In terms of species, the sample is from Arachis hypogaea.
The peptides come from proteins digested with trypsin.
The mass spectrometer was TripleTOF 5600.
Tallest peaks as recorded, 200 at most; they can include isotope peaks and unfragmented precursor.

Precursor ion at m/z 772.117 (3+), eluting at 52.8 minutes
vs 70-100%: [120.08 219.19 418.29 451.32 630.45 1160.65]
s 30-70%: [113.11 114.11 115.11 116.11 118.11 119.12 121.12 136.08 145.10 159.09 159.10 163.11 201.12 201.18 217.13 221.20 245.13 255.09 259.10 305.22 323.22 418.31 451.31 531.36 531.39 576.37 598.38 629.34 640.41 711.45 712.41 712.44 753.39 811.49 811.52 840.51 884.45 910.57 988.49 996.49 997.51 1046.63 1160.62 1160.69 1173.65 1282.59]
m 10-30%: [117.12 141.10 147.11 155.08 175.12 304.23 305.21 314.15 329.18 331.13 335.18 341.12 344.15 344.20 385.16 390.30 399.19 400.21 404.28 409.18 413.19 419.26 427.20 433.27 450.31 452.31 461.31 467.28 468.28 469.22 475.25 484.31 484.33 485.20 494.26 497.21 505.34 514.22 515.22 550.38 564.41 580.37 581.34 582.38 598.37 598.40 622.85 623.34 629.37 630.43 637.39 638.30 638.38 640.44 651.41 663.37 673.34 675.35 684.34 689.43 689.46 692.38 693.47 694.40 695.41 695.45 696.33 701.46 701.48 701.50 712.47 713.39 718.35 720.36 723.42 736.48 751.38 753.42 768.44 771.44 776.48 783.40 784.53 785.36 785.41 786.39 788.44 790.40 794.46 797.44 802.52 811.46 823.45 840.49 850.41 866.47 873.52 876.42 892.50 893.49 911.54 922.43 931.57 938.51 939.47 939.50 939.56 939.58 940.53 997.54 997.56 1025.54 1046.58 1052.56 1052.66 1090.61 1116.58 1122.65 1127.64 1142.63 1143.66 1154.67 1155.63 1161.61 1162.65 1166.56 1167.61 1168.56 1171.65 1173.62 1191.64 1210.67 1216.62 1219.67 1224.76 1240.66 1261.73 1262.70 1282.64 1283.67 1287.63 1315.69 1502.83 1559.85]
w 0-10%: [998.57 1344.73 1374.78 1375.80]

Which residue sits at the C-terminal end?
Lysine, written K.

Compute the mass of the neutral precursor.
Neutral mass: 2313.329 Da; formula: (m/z − 1.00728) × 3.

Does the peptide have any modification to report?
Yes, record an iTRAQ 8-plex tag on the N-terminus and an iTRAQ 8-plex tag on K15.

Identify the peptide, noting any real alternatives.
  (itraq8)-LLVATEDNPFVVNFK(itraq8) (prob. 0.99)

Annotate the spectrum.
1160.65,b8
418.29,b1
451.32,y1
630.45,b3
115.11,reporter
910.57,y5
116.11,reporter
811.49,y4
531.39,b2
114.11,reporter
712.44,y3
113.11,reporter
119.12,reporter
598.38,y2
118.11,reporter
940.53,y14-NH3^2+
117.12,reporter
802.52,b5
695.41,y3-NH3
701.48,b4
1240.66,b9-NH3
931.57,b6
580.37,y2-H2O
794.46,y4-NH3
784.53,b5-H2O
390.30,a1
692.38,y9^2+
1154.67,y7
1142.63,b8-H2O

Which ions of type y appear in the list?
y1, y2, y3, y4, y5, y7 and y9.

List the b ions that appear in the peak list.
b1, b2, b3, b4, b5, b6 and b8.

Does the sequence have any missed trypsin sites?
Count: 0.